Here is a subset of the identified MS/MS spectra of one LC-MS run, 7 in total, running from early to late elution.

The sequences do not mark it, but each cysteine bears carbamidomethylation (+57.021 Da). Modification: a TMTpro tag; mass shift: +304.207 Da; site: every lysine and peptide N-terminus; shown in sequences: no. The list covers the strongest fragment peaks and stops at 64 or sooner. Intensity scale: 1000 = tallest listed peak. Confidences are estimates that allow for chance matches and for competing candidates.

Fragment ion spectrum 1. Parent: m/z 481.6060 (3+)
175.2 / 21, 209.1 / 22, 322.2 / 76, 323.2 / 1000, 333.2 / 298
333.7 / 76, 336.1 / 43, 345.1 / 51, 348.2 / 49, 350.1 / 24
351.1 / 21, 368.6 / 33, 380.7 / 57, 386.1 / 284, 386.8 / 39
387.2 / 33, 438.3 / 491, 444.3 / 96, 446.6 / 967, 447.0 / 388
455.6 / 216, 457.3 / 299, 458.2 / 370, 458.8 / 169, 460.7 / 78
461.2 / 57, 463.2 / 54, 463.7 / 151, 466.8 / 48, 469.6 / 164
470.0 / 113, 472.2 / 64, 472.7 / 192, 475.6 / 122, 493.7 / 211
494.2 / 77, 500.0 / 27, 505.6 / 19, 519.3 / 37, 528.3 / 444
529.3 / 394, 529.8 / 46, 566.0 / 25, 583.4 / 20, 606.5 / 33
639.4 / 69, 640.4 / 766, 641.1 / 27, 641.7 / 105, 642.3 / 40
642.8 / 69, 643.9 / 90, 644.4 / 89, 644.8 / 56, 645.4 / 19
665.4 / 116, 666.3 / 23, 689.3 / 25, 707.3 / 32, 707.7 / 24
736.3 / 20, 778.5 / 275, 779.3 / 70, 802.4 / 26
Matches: {"TISTAHAAPGGR": "firm, 99%"}
Molecular formula: C55[13C]7H104N18[15N]2O19
Explained intensity: 27%
Protein match: Cupin type-2 domain-containing protein (KY5_0703, A0A291Q1W4)
Fragment annotation:
ion	m/z
y1	175.2
y4	386.1
y5	457.3
y6	528.3
y7	665.4
y7++	333.2
y8	736.3
b5	778.5
b6++	458.2
b7++	493.7
precursor-H2O+++	475.6
y7 isotope	666.3
b5 isotope	779.3

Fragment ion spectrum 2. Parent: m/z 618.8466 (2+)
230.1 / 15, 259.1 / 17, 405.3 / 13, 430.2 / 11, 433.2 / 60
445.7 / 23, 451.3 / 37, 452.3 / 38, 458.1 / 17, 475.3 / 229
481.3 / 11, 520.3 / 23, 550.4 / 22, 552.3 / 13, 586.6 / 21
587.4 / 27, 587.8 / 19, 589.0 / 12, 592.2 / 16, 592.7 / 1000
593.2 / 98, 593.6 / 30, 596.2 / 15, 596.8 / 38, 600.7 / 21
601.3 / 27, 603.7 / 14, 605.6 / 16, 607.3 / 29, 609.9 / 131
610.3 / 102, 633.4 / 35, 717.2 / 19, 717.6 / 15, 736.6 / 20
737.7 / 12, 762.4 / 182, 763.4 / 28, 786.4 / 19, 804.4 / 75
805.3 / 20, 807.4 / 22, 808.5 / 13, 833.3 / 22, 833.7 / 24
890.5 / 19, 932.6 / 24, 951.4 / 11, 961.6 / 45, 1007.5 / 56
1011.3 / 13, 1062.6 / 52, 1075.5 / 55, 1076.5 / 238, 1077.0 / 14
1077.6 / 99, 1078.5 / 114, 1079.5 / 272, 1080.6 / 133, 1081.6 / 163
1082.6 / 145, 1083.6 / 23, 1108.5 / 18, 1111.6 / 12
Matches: {"QSLEAGATR": "firm, 99%"}
Molecular formula: C45[13C]7H90N14[15N]2O18
Explained intensity: 22%
Protein match: Thiamine-binding protein domain-containing protein (KY5_6540, A0A291QJ18)
Fragment annotation:
ion	m/z
y5	475.3
y8	804.4
b1	433.2
b2	520.3
b3	633.4
b4	762.4
b6	890.5
b7	961.6
b8	1062.6
y6-NH3	587.4
precursor-H2O++	609.9
b4 isotope	763.4
y8 isotope	805.3

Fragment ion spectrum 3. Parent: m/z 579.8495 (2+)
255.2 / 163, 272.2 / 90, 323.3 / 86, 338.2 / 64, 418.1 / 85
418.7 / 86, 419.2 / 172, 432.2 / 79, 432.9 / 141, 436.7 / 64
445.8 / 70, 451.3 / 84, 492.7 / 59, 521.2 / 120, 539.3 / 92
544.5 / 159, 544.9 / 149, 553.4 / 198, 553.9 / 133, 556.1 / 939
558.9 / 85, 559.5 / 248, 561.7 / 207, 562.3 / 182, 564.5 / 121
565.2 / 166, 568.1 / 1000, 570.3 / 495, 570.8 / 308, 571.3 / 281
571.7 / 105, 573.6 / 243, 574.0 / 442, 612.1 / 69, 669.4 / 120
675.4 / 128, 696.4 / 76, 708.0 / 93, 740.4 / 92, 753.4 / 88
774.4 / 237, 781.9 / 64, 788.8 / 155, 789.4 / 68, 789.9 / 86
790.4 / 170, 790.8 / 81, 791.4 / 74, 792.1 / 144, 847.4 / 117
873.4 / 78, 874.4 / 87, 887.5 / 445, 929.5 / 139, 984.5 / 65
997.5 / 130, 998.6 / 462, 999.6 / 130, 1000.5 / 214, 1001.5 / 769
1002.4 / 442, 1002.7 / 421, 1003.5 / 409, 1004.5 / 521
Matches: {"NAGQVLPR": "good, 90%"}
Molecular formula: C44[13C]7H88N14[15N]2O14
Explained intensity: 14%
Protein match: Tricarboxylate transport transcriptional regulator TctD (KY5_5541c, A0A291QFS0)
Fragment annotation:
ion	m/z
y2	272.2
y6	669.4
y7	740.4
b1	419.2
b4	675.4
b5	774.4
b6	887.5
b7	984.5
y2-NH3	255.2
precursor-H2O++	570.8

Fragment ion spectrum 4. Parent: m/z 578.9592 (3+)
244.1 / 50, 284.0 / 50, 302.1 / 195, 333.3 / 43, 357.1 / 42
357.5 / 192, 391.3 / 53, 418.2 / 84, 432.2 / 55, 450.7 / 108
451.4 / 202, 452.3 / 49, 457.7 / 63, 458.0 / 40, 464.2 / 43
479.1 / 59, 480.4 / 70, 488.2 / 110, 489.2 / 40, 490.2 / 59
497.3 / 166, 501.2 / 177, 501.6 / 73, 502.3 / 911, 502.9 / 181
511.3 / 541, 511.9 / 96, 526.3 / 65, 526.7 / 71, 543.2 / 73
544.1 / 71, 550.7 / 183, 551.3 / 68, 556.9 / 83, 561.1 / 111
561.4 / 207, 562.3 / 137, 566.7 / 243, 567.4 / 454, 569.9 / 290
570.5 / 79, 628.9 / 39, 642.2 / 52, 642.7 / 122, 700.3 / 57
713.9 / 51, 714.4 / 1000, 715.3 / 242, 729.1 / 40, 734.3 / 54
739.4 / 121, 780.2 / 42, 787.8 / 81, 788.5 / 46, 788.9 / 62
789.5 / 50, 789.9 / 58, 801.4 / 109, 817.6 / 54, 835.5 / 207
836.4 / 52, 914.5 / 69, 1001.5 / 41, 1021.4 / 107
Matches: {"TAEQTWPEPSER": "good, 90%"}
Molecular formula: C69[13C]7H116N18[15N]2O26
Explained intensity: 46%
Protein match: Secreted protein (KY5_2687c, A0A291Q892)
Fragment annotation:
ion	m/z
y3	391.3
y4	488.2
y6	714.4
y6++	357.5
y7++	450.7
y8	1001.5
y8++	501.2
b4	734.3
b5	835.5
b6	1021.4
b6++	511.3
b6-H2O++	502.3
b7-H2O++	550.7
y4 isotope	489.2
y6 isotope	715.3
b5 isotope	836.4

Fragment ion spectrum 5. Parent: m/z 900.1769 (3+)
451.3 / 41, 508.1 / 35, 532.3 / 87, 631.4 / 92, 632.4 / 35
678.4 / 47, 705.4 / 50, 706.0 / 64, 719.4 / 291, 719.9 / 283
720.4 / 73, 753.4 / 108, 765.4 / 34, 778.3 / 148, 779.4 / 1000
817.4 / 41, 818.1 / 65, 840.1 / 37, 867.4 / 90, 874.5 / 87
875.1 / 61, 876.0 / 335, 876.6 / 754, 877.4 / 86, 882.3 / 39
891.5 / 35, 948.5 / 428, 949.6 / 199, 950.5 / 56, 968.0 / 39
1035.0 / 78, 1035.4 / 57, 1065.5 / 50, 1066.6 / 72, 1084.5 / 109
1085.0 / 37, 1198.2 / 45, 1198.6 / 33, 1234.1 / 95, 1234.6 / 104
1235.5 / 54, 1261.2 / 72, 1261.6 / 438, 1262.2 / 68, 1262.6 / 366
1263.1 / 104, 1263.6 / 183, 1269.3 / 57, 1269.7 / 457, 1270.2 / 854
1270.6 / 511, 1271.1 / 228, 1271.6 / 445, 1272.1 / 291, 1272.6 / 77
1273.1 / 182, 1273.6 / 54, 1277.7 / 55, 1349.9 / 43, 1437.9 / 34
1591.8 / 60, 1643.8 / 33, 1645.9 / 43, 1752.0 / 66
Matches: {"GAVVTTDGKPVNWSGISVFR": "firm, 99%"}
Molecular formula: C110[13C]14H198N28[15N]4O34
Explained intensity: 25%
Protein match: SnoaL-like domain-containing protein (KY5_6110, A0A291QHV2)
Fragment annotation:
ion	m/z
y4	508.1
y6	678.4
y7	765.4
y9	1065.5
y11	1261.6
y13++	876.0
y17++	1084.5
b3	532.3
b7	948.5
b9	1437.9
b9++	719.4
b11++	817.4
b12++	874.5
b19++	1263.1
b4 or y11++	631.4
y13-NH3++ or y13-H2O++	867.4
b7 isotope	949.6

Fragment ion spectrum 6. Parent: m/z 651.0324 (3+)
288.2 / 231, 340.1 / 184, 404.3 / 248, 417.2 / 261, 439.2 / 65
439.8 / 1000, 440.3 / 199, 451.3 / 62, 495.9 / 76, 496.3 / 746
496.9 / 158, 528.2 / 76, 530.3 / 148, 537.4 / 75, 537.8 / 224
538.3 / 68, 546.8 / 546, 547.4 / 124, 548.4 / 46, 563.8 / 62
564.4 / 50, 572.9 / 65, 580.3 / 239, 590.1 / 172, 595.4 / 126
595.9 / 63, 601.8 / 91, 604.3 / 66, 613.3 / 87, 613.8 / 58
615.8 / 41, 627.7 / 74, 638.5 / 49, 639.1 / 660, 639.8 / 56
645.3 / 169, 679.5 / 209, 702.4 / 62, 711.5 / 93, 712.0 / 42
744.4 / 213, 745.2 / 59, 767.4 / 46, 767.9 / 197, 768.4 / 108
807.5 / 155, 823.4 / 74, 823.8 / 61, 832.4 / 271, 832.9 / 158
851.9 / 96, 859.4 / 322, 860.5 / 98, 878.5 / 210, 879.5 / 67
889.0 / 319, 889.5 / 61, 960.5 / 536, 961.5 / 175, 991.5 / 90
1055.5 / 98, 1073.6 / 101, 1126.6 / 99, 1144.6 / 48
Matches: {"FGAVQALTDVDLEIR": "firm, 99%"}
Molecular formula: C81[13C]7H144N20[15N]2O27
Explained intensity: 67%
Protein match: Various polyols ABC transporter, ATP-binding component (KY5_6184, A0A291QHY3)
Fragment annotation:
ion	m/z
y2	288.2
y3	417.2
y4	530.3
y5	645.3
y6	744.4
y7	859.4
y8	960.5
y9	1073.6
y9++	537.4
y10	1144.6
y10++	572.9
b3	580.3
b4	679.5
b5	807.5
b6	878.5
b6++	439.8
b7	991.5
b7++	496.3
b8++	546.8
b9++	604.3
b11++	711.5
b12++	767.9
b13++	832.4
b14++	889.0
y9-H2O	1055.5
y9-H2O++	528.2
y10-H2O	1126.6
y10-H2O++	563.8
b9-H2O++	595.4
b11-H2O++	702.4
b13-H2O++	823.4
y6 isotope	745.2
b6 isotope	879.5
y8 isotope	961.5

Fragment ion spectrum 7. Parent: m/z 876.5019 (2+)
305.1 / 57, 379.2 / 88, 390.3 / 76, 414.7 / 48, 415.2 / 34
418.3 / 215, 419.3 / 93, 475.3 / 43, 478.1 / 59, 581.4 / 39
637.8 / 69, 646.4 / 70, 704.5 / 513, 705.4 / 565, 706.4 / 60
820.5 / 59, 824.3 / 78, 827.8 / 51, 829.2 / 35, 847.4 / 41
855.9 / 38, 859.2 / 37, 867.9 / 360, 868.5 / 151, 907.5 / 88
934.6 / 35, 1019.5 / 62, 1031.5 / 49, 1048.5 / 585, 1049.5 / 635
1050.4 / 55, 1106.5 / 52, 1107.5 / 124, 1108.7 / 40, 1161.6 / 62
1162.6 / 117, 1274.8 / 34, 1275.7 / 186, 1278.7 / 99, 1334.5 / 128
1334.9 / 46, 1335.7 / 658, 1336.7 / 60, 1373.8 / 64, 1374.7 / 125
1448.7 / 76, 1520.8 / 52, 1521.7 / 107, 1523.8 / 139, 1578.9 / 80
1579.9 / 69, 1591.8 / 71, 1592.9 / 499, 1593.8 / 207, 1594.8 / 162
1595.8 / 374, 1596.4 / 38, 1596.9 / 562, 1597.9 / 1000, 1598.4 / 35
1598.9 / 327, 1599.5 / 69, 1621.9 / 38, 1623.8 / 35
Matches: {"LGGNSLSDLLVFGR": "firm, 98%"}
Molecular formula: C72[13C]7H131N19[15N]2O23
Explained intensity: 32%
Fragment annotation:
ion	m/z
y3	379.2
y4	478.1
y6	704.5
y9	1019.5
y10	1106.5
y13	1334.5
b1	418.3
b2	475.3
b4	646.4
b8	1048.5
b9	1161.6
b10	1274.8
b11	1373.8
b12	1520.8
b8-NH3	1031.5
a1	390.3
a5	705.4
precursor-H2O++	867.9
precursor-NH3++	868.5

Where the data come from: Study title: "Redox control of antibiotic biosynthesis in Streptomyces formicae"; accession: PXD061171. Species of origin: Streptomyces formicae. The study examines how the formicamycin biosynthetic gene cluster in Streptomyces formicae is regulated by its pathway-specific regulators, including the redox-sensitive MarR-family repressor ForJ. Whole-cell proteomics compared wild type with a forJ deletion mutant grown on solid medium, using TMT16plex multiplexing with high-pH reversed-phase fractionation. Experimental condition: material: whole-cell biomass; medium: SFM agar; time: 5 days growth. Proteolysis: trypsin. Spectra from Orbitrap Eclipse, fragmentation method CID. Expect fragment mass errors of up to 0.5 m/z.